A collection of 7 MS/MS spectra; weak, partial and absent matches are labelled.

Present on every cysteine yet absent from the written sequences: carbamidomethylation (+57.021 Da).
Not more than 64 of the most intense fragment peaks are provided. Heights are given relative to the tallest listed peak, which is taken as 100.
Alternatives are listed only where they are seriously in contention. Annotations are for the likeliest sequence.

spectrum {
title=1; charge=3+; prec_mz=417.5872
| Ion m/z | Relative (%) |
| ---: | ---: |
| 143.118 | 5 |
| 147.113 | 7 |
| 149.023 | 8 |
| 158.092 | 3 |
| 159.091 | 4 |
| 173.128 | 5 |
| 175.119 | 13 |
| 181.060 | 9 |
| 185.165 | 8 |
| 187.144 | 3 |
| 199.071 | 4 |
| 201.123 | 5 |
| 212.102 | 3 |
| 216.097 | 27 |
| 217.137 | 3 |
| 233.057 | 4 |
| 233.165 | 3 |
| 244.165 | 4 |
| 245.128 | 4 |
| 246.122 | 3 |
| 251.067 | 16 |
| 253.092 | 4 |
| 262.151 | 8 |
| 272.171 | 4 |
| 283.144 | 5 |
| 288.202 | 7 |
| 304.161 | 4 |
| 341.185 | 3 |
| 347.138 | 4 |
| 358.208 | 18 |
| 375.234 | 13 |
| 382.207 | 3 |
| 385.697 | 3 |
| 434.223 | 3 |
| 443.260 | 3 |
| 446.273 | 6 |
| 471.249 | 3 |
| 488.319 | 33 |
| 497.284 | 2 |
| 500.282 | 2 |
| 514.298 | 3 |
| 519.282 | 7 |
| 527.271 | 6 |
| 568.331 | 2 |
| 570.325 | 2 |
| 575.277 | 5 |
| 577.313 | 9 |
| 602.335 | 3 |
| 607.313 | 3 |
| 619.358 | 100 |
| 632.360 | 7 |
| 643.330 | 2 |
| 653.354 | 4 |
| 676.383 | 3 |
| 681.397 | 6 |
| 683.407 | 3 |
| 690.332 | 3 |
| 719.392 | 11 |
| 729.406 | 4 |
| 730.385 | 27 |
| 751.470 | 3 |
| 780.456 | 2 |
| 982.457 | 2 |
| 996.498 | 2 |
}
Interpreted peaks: -
Possible peptides: unknown

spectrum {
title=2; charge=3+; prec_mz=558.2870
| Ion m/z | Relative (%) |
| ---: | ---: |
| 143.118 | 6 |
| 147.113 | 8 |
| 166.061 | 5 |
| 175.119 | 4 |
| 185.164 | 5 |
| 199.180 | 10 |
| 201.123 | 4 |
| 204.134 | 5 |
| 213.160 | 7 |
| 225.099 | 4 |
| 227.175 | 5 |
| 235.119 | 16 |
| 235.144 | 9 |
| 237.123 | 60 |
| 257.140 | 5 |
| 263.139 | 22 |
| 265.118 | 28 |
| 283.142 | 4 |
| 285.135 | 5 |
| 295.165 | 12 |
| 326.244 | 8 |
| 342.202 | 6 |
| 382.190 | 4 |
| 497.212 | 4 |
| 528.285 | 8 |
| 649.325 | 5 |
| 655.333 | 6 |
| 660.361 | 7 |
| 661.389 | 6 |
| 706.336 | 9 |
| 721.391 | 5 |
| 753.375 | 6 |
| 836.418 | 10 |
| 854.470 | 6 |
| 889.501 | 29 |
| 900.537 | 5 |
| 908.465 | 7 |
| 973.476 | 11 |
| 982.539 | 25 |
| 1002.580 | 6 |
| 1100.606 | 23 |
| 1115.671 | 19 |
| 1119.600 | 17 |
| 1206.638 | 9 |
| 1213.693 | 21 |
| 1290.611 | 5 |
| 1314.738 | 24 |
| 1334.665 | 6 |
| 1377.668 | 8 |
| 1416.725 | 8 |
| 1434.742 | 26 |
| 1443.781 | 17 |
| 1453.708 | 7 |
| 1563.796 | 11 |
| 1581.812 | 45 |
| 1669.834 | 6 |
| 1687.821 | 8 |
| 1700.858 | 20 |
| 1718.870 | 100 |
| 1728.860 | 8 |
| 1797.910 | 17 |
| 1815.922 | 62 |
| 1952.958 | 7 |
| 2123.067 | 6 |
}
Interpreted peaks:
mz,ion
175.119,y1 +R
1100.606,y9
1213.693,y10 +L
1314.738,y11 +T
1443.781,y12 +E
Possible peptides:
#1 DNETLAELK[Methyl]IDNQR 30%
#2 DNETLAELKID[Methyl]NQR 5%

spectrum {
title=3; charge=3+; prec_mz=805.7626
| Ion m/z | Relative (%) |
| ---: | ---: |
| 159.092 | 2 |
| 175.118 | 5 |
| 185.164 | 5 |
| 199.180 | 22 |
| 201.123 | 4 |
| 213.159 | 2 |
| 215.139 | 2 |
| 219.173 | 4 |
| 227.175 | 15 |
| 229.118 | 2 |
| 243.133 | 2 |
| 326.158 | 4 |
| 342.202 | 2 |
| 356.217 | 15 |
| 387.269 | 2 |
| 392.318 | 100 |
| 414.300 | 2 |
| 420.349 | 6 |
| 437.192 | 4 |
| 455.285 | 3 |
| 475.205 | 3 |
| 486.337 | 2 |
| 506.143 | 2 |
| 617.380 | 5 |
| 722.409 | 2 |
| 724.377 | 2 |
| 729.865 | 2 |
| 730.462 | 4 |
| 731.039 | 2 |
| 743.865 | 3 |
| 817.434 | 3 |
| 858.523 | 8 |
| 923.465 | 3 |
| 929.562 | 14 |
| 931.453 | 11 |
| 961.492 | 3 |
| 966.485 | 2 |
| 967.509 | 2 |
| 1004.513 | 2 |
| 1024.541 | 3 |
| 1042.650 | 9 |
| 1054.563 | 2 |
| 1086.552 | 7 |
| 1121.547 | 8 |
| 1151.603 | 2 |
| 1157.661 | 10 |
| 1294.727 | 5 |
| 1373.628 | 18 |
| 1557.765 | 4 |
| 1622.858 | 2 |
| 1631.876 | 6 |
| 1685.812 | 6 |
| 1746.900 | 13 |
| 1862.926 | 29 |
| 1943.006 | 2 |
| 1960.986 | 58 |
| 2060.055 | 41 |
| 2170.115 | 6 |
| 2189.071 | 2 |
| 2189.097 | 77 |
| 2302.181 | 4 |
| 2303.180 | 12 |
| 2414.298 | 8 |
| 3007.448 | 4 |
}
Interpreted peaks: -
Possible peptides: unidentified

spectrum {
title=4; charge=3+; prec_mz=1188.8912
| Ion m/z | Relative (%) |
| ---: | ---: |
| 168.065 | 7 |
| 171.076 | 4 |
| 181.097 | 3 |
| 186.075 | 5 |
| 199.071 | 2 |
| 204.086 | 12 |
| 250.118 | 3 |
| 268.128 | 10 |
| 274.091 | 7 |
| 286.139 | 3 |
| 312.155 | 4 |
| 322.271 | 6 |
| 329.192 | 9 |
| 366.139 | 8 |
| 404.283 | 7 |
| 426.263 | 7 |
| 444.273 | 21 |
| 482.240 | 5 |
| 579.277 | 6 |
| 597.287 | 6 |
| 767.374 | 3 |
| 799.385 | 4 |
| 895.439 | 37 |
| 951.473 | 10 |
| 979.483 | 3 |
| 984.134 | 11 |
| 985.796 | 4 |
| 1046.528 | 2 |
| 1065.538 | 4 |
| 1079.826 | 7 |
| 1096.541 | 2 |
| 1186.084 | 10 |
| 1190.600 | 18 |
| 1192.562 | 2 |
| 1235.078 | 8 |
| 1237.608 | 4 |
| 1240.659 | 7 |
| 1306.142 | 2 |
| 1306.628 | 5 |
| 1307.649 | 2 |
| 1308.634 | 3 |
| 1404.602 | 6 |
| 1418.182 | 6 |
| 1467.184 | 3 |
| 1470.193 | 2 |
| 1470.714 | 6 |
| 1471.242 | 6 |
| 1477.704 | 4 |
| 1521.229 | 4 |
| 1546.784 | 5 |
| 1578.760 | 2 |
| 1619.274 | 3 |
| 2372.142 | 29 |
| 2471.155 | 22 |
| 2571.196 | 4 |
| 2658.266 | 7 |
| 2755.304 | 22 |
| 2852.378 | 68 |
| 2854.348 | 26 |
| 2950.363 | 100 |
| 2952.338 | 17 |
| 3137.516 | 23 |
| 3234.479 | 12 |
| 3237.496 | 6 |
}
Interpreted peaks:
mz,ion
329.192,y3 +PGR
895.439,y8
1404.602,y12
1235.078,y23 2+
2950.363,y27
1096.541,b10
1306.628,y12-H3PO4
1186.084,y23-H3PO4 2+
2658.266,y25-H3PO4
2755.304,y26-H3PO4
2852.378,y27-H3PO4
1467.184,y27-NH3 2+
1470.193,y28-H3PO4 2+
3137.516,y30-H3PO4
199.071,b2-H2O
312.155,b3-H2O
597.287,b6-H2O
1546.784,b15-H2O
268.128,internal PTS-H2O
286.139,internal PTS
482.240,internal PPWT
Possible peptides:
#1 ESLPTSPPWTPGASRPPSSLDGWVS[Phospho]PGPWEPGR 90%

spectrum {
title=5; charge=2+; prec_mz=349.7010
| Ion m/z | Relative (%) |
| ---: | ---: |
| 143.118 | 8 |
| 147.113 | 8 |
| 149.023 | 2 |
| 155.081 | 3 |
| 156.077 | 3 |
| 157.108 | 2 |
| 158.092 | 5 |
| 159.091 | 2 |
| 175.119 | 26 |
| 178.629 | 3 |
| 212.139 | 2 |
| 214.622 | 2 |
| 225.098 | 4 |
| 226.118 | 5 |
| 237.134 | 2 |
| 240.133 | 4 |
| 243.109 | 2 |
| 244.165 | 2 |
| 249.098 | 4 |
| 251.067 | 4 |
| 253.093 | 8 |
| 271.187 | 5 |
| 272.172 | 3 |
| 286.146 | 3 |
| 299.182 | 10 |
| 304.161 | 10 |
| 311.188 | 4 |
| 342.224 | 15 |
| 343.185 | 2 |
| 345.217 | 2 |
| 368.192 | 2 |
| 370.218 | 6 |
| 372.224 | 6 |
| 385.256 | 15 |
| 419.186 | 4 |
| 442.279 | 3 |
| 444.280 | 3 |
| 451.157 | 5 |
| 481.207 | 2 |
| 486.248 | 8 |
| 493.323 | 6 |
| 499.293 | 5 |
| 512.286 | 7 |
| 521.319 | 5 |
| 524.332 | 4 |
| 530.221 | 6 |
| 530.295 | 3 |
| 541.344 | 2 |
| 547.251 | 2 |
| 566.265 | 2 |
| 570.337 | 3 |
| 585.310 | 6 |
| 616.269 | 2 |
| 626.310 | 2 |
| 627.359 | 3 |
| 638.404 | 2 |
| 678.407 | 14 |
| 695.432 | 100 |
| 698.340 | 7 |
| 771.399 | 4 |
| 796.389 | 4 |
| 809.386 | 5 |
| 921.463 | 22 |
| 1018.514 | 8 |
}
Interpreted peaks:
mz,ion
175.119,y1 +R
272.172,y2 +P
499.293,y4 +AK[Formyl]
570.337,y5 +A
627.359,y6 +G
157.108,y1-H2O
158.092,y1-NH3
Possible peptides:
#1 AGAAK[Formyl]PR 40%

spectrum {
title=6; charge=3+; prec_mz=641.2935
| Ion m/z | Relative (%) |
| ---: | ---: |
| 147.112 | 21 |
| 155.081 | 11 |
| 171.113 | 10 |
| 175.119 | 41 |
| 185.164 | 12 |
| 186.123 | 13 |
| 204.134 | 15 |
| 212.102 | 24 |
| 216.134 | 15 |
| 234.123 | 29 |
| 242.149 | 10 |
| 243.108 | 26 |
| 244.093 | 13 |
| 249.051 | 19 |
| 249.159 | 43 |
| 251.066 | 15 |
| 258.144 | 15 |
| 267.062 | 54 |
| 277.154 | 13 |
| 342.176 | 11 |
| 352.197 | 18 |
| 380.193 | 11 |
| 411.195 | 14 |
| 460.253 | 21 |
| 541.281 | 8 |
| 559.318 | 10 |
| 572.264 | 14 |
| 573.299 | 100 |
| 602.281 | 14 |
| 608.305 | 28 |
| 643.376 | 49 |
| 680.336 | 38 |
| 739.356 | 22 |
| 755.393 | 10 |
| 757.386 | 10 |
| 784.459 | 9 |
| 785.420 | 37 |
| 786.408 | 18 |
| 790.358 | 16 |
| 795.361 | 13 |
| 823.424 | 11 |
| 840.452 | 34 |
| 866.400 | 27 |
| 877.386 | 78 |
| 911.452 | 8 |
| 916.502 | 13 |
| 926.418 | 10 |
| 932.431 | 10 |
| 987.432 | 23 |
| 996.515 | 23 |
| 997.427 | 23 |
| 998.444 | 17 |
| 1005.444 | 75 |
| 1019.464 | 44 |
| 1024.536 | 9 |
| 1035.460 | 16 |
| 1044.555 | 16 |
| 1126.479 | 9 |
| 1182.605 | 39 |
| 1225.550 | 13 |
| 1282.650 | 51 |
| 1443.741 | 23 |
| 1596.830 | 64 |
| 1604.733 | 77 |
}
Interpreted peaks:
mz,ion
175.119,y1 +R
602.281,y9 2+
244.093,b3 +AGD
572.264,b7
866.400,b9 +FF
997.427,b10 +M
1126.479,b11 +E
Possible peptides:
#1 AGDLSAGFFMEELN[Deamidated]TYR 35%

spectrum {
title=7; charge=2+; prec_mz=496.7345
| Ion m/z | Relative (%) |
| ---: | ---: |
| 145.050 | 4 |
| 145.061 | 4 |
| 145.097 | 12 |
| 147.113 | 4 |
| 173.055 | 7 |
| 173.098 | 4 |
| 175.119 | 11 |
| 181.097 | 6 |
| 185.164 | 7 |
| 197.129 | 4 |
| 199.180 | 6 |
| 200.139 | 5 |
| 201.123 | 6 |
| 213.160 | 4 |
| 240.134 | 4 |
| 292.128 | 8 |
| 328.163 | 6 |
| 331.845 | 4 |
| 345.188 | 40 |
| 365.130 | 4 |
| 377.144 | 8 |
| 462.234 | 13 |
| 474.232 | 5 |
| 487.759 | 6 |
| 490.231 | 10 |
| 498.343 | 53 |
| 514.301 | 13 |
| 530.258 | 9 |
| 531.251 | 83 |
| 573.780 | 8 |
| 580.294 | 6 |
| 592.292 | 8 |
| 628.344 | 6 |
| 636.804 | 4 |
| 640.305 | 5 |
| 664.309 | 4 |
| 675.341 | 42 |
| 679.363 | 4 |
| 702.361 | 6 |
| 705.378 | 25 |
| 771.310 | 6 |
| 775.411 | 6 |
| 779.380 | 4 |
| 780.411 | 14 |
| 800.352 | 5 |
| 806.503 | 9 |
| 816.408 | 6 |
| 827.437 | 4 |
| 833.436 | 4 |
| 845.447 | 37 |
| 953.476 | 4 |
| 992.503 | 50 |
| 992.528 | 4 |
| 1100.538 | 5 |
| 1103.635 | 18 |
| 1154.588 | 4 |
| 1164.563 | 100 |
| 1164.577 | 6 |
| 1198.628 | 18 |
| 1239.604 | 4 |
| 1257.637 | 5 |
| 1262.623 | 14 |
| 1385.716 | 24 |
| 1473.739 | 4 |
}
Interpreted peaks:
mz,ion
147.113,y1 +K
514.301,y4 +PK[Formyl]N
628.344,y5 +N
775.411,y6 +F
365.130,b3 +CGF
Possible peptides:
#1 CGFNPK[Formyl]NK 40%

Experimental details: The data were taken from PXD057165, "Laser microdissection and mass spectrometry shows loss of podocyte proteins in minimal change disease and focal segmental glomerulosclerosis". Biological source: Homo sapiens. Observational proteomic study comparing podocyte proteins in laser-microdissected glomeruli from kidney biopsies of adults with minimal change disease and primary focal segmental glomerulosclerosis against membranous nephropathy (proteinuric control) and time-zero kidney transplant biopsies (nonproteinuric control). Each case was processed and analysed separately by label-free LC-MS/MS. Experimental condition: material: kidney glomeruli (laser-microdissected, FFPE biopsy); clinical group: membranous nephropathy. The peptides come from proteins digested with trypsin. Run on Q Exactive.